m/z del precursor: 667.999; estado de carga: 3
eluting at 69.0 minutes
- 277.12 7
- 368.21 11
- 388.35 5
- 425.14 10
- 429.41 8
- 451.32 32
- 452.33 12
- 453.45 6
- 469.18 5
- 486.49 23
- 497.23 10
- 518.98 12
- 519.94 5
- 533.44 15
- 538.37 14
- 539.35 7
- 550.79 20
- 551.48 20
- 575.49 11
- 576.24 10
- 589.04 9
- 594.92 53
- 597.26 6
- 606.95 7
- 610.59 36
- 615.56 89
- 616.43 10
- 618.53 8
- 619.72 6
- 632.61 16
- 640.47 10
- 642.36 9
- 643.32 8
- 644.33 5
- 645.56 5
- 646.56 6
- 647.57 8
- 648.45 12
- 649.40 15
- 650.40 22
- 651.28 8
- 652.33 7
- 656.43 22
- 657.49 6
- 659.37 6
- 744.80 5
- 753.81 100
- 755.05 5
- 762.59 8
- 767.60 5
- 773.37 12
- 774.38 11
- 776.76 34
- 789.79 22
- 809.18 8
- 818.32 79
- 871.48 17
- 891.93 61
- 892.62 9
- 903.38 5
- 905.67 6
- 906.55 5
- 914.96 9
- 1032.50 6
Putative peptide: GYFEYIEENK(tmtpro)YSR 0.99
Intensity explained: 48% | Backbone bonds with an ion: 8 of 12 | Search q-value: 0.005 | Protein's organism: Homo sapiens
Interpreted peaks:
b3+: 368.21
y3+: 425.14
y4++: 429.41
y5++: 486.49
b4+: 497.23
y6++: 550.79
y11+++: 594.92
y7++: 615.56
y9++: 753.81
b6+: 773.37
b10++: 789.79
y10++: 818.32
y11++: 891.93

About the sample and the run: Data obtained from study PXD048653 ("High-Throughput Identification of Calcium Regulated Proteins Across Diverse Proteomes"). This one is from Homo sapiens. Conditions of this sample: strain: HEK293T; material: cell lysate, soluble fraction after heating; treatment: thermal gradient 42-62 °C (PISA); fraction: 2. Protease for the digest: trypsin. Run on Orbitrap Eclipse, fragmented with CID. Low-resolution MS/MS; allow 0.5 m/z on fragment masses.